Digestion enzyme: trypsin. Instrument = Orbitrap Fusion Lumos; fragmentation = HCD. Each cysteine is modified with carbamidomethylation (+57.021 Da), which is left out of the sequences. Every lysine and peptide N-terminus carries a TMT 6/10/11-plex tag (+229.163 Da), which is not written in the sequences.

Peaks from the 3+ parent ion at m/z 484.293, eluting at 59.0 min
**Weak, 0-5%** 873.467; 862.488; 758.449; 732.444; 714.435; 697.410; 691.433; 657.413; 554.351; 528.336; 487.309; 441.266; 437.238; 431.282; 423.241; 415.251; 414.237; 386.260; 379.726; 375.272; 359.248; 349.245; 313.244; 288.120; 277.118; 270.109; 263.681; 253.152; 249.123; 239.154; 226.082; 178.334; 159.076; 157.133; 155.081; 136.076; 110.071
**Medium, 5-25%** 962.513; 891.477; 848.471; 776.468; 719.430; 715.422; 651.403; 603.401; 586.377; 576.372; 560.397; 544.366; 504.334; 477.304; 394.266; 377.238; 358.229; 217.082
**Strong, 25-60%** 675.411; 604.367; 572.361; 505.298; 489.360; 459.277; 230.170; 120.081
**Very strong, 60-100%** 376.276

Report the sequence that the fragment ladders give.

The precursor, m/z 484.293 with charge state 3+, has neutral mass 1449.857 Da.

From a start of water plus a proton (19.018), the y ions read from the C-terminal end:
y1 376.276: +357.258 = K(+229.16)
y2 489.360: +113.084 = L/I
y3 560.397: +71.037 = A
y5 776.468: +216.071 = possibly D + T, or E + S (order not shown)
Going from the last y ion to the whole peptide (MH+): 674.40 = a gap, left open

b series, read from the N-terminus, beginning at a proton (1.007):
b1 377.238: +376.231 = F with the terminal +229.16
b2 505.298: +128.060 = Q
b3 604.367: +99.069 = V
b? 891.477: +287.110 = possibly T + W (order not shown)
b? 962.513: +71.036 = A
Gap from the last b ion to MH+ - H2O: 470.34 = possibly K(+229.16) + L/I (order not shown)

Across the two ladders, b 604.367 to the complement of y 776.468: 71.04 = A

Reading, N- to C-terminus: FQVA[216.071]ALK (unresolved stretches are given as masses). Mass does not tell L from I, so L stands for either.

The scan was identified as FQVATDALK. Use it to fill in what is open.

216.071 = TD (calculated 216.075)
Total: 1449.860 Da calculated, 1449.857 Da from the precursor.

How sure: 98%
Matched peaks:
y1	376.276
y2	489.360
y3	560.397
y5	776.468
b1	377.238
b2	505.298
b3	604.367
b6	891.477
b7	962.513
y1-NH3	359.248
y4-H2O	657.413
y6-H2O++	415.251
b6-H2O	873.467
a1	349.245
a2	477.304
a3	576.372
int(TD)	217.082
int(ATD-H2O)	270.109
int(ATD)	288.120
immonium F	120.081
tag ion	230.170